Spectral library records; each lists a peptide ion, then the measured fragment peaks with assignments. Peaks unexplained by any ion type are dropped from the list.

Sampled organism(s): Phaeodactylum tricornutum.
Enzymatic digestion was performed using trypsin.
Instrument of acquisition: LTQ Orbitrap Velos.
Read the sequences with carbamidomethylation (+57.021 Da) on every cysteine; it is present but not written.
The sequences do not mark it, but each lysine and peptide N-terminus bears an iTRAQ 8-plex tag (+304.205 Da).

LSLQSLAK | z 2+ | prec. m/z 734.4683
418.294  999 b1
505.326  624 b2
451.315  560 y1
305.209  415 intact tag
522.352  401 y2
833.501  388 b5
746.467  344 b4
618.411  310 b3
487.317  309 b2-H2O
722.469  238 y4
390.300  237 a1
635.435  218 y3
815.491  216 b5-H2O
590.415  160 a3
1050.646  148 y7
600.398  146 b3-H2O
946.586  132 b6
311.172  105 internal SLQ-H2O
329.181  103 internal SLQ
1017.621  100 b7
201.124  99 internal SL
Confidence: high, 99%

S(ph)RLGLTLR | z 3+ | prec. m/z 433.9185
401.259  999 precursor-H3PO4³⁺
175.118  83 y1
559.355  80 y5
457.786  64 b6-H3PO4²⁺
407.262  42 b5-H3PO4²⁺
265.668  41 b2-H3PO4²⁺
672.439  40 y6
389.249  36 y3
530.336  36 b2-H3PO4
514.331  24 b7-H3PO4²⁺
158.092  22 y1-NH3
502.332  19 y4
112.086  14 immonium R-NH3
350.721  13 b4-H3PO4²⁺
271.174  11 y2-NH3
288.204  10 y2
Confidence: high, 99%

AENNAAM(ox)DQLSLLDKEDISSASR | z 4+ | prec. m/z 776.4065
862.965  999 y13²⁺
919.508  470 y14²⁺
733.374  451 b4
875.437  371 b6
1041.046  351 y16²⁺
804.411  346 b5
762.899  341 y11²⁺
376.244  269 b1
819.456  267 y12²⁺
648.848  257 y9²⁺
706.361  216 y10²⁺
620.328  214 y6
1150.078  156 y18²⁺
975.026  146 y15-NH3²⁺
505.278  120 b2
263.069  119 internal M(ox)D
175.118  98 y1
507.242  96 y5
Confidence: fairly high, 90%